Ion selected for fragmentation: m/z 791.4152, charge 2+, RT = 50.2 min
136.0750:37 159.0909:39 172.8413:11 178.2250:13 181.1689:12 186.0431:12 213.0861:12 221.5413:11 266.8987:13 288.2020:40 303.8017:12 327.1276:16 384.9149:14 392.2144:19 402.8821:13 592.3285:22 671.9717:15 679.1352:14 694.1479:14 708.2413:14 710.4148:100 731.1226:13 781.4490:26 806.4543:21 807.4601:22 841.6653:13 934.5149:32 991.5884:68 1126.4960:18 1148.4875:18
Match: YTGGPDPLAPPIDLR
Confidence: good, 90%
Mods: none
Elemental formula: C72H112N18O22
Calculated mass: 1580.8199 Da
Precursor mass error: -2.5 ppm
Bonds covered: 4 of 14
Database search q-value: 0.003
Source protein: von Willebrand factor type A (MSMEI_5359, I7FKG6)
Protein positions: 19-33
Observed mass: 1580.816 Da
Order taken from the database: Y1-D6, P7-L8, P10-D13, L14-R15
Peaks accounted for: y(6) (710.4148) | y(9) (991.5884) | y(2) (288.2020) | imm(Y) (136.0750) | y(7) (781.4490) | internal GGPD (327.1276)

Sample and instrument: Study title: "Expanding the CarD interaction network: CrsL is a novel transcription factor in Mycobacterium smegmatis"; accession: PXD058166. The biological source of the sample is Mycolicibacterium smegmatis. Sample details: material: cells; genotype: wild type (untagged); time: stationary phase (24 h); medium: Middlebrook 7H9 with 0.2% glycerol and 0.05% Tween 80; extract: anti-FLAG immunoprecipitation eluate. The digestion used trypsin. Spectra were recorded on Orbitrap Fusion Lumos using HCD fragmentation.